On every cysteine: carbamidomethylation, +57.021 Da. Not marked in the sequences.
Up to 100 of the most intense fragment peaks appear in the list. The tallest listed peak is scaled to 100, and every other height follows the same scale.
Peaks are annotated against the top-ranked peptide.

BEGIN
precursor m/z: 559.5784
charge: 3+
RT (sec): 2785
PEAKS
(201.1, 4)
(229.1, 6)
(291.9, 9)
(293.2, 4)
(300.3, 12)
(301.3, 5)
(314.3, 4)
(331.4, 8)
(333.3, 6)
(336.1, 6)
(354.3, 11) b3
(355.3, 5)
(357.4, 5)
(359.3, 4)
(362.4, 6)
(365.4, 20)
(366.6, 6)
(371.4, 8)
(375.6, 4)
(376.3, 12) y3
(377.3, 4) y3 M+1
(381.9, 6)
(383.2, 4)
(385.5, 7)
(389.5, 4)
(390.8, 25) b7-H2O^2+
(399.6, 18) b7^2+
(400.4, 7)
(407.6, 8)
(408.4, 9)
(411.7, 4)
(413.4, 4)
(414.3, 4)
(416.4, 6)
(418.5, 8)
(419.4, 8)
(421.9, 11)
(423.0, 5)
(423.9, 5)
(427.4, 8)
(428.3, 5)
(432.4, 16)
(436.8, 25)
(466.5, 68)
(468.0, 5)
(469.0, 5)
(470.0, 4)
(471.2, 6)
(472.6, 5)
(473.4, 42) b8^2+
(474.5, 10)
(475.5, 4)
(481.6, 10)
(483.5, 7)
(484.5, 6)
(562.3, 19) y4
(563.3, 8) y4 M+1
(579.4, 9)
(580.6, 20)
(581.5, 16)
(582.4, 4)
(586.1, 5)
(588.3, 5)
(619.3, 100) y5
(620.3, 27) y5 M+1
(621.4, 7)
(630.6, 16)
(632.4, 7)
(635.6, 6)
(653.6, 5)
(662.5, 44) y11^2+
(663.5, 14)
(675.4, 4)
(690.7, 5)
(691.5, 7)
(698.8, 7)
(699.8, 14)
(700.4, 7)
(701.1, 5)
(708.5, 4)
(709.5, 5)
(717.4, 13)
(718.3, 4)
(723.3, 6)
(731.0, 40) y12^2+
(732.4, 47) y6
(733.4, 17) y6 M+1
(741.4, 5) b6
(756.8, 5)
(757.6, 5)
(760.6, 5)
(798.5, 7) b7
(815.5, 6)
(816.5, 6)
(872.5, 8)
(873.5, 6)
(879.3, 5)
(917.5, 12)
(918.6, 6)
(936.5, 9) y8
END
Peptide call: TDHYSHGM(ox)IGWNSR
Estimated confidence: secure, 99%
Could also be: none found
PTMs: oxidation on M8
Precursor error: -1.6 ppm
Intensity explained: 39%
Bonds covered: 8 of 13
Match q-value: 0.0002
Measured neutral mass: 1675.713 Da

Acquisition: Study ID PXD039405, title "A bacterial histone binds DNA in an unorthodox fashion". Experimental condition: organism: Bdellovibrio bacteriovorus; material: cells; extract: sucrose gradient top fraction (soluble cytosolic proteins); method: LTQ Orbitrap Velos, CID, 120 min stepped gradient. Digested with trypsin. The fragmentation method was CID. Fragment m/z values are accurate only to about 0.5.